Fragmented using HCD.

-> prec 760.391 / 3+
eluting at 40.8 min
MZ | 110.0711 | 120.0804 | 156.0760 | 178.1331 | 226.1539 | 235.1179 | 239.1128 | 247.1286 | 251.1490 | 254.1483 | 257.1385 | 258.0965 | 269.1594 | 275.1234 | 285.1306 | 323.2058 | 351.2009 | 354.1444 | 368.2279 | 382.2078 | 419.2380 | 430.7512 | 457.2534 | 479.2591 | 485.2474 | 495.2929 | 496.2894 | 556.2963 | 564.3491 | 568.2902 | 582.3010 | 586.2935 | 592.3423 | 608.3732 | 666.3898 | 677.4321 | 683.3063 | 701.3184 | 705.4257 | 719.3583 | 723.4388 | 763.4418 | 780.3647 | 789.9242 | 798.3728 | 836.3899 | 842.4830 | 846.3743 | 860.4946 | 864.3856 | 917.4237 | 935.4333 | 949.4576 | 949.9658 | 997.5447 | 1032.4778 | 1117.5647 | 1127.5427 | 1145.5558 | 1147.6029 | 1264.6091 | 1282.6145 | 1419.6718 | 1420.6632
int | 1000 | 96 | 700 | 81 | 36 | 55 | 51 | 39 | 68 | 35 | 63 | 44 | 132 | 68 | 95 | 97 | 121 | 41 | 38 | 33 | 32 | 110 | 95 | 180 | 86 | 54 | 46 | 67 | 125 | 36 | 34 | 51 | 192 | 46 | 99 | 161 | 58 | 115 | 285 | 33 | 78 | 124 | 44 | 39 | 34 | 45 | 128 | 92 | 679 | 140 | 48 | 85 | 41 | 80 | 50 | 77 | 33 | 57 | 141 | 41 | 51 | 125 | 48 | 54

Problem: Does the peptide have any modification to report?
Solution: No.

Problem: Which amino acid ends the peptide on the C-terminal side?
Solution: H, that is, histidine.

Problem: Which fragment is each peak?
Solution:
156.0760: y1
269.1594: y2
666.3898: y6
763.4418: y7
860.4946: y8
430.7512: y8^2
997.5447: y9
789.9242: y14^2
485.2474: b4
586.2935: b5
701.3184: b6
864.3856: b7
1032.4778: b9
1145.5558: b10
1282.6145: b11
1419.6718: b12
949.4576: b17^2
251.1490: y2-H2O
592.3423: y5-NH3
568.2902: b5-H2O
683.3063: b6-H2O
846.3743: b7-H2O
1127.5427: b10-H2O
1264.6091: b11-H2O
457.2534: a4
836.3899: a7
1117.5647: a10
235.1179: HP internal
239.1128: HT internal
247.1286: HH-CO internal
254.1483: PGV internal
257.1385: FH-CO internal
275.1234: HH internal
285.1306: FH internal
351.2009: PPGV internal
382.2078: PGVQ internal
419.2380: PALH internal
479.2591: PPGVQ internal
495.2929: PGVQL internal
556.2963: PALHH internal
608.3732: PGVQLL internal
110.0711: imm H
120.0804: imm F
949.9658: b17^2 13C
1420.6632: b12 13C

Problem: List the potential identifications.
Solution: LSFHTDYPALHHPPGVQLLH
Confidence: 99%
Other candidates: none

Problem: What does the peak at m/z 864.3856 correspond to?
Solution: The m/z 864.3856 peak is b7, meaning the first 7 residues (LSFHTDY), charge 1+.

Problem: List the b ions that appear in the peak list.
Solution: b4, b5, b6, b7, b9, b10, b11, b12 and b17.

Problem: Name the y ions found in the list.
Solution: y1, y2, y6, y7, y8, y9 and y14.

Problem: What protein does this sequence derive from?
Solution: Gamma-butyrobetaine dioxygenase (BBOX1, O75936), residues 199 to 218.